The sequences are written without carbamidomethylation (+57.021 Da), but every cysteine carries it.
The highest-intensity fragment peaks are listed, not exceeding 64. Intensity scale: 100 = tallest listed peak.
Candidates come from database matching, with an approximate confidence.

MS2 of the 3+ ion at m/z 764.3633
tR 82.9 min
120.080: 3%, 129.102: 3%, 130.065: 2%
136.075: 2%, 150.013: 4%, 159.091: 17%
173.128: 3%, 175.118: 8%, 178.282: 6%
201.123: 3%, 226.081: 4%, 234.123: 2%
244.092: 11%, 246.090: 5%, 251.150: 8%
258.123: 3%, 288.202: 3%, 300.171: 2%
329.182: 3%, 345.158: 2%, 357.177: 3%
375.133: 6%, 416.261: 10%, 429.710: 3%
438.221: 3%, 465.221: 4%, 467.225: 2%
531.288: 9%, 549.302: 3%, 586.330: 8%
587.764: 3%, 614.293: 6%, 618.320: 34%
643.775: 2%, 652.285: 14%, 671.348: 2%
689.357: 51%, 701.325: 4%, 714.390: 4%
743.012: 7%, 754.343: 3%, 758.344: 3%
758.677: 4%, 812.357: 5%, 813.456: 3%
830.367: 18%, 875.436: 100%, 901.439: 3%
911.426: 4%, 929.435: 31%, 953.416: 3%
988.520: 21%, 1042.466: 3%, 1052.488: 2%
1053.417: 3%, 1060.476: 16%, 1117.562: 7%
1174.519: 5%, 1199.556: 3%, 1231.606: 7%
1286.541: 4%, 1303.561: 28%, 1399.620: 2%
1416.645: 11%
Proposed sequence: LHSEFSEVMNEIWASDQIR 0.99
Modified residues: none; Elemental formula: C100H151N27O33S; Calculated mass: 2290.0688 Da; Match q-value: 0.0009; Source protein: Trifunctional enzyme subunit alpha, mitochondrial (HADHA, P40939); Residues: 68-86; Neutral mass: 2290.068 Da; Cleavage: one end was not made by the enzyme
Peak annotations:
Imm-F	120.08
Imm-W	159.09
y1	175.12
int. NE-H2O	226.08
int. NE	244.09
int. MN	246.09
b2	251.15
int. WA	258.12
y2	288.20
int. IW	300.17
int. VMN	345.16
int. NEI	357.18
int. MNE	375.13
y3	416.26
y7-NH3++	429.71
y7++	438.22
b8++	465.22
b4	467.23
y4	531.29
b10++	587.76
b5	614.29
y5	618.32
b11-NH3++	643.78
b11++	652.29
y6-H2O	671.35
y6	689.36
b6	701.33
b7-H2O	812.36
b7	830.37
y7	875.44
a8	901.44
b8-H2O	911.43
b8	929.44
y8	988.52
b9-H2O	1042.47
b9	1060.48
y9	1117.56
b10	1174.52
y10	1231.61
b11-NH3	1286.54
b11	1303.56
b12-NH3	1399.62
b12	1416.65

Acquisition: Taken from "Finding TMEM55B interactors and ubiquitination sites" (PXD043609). Taxon: Homo sapiens. Conditions of this sample: strain: U2OS; material: cells; genotype: overexpression of TMEM55B-GFP; extract: GFP immunoprecipitation, gel bands. Digestion: trypsin. Instrument = Orbitrap Fusion Lumos; fragmentation = HCD.